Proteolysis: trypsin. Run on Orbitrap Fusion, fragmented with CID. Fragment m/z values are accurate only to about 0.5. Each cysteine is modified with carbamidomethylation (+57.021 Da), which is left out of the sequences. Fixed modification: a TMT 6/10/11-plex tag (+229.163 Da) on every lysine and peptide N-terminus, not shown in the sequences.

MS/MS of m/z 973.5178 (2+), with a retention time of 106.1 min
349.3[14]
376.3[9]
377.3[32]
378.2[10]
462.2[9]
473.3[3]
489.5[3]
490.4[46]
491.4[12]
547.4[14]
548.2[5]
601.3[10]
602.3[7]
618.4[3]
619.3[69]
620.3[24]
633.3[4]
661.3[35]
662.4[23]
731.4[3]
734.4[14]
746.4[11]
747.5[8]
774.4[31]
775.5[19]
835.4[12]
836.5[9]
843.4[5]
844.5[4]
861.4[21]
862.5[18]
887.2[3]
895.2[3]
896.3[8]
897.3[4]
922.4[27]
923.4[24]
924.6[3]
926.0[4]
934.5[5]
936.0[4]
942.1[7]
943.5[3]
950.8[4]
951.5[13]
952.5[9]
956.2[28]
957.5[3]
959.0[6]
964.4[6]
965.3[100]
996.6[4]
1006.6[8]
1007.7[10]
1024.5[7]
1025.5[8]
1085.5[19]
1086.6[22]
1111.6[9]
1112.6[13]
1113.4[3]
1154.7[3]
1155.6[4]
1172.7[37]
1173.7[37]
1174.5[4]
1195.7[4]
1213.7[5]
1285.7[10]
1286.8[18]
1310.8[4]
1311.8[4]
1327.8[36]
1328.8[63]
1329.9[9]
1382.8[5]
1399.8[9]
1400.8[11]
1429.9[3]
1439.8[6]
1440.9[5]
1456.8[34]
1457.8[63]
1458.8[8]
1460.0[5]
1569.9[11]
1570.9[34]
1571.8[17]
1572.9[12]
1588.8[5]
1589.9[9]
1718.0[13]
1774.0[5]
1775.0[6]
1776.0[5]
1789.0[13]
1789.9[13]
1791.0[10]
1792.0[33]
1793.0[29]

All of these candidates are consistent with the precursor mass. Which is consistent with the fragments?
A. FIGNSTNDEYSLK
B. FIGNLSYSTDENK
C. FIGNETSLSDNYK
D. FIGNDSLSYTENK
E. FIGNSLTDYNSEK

Answer: B
Matches (b and y ions) = 12 for A, 21 for B, 10 for C, 12 for D and 12 for E.

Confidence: confident, 99%
Identified fragments: 349.3 = a1 | 376.3 = y1 | 377.3 = b1 | 378.2 = b1 M+1 | 490.4 = y2 or b2 | 547.4 = b3 | 548.2 = b3 M+1 | 619.3 = y3 | 620.3 = y3 M+1 | 633.3 = a4 | 661.3 = b4 | 734.4 = y4 | 746.4 = a5 | 774.4 = b5 | 775.5 = b5 M+1 | 835.4 = y5 | 843.4 = b6-18 | 861.4 = b6 | 922.4 = y6 | 996.6 = a7 | 1006.6 = b7-18 | 1007.7 = b7-17 | 1024.5 = b7 | 1085.5 = y7 | 1111.6 = b8 | 1154.7 = y8-18 | 1155.6 = y8-17 | 1172.7 = y8 | 1195.7 = b9-17 | 1285.7 = y9 | 1310.8 = b10-17 | 1311.8 = b10-17 M+1 | 1327.8 = b10 | 1382.8 = y10-17 | 1399.8 = y10 | 1456.8 = y11 | 1569.9 = y12 | 1570.9 = b12 | 1571.8 = b12 M+1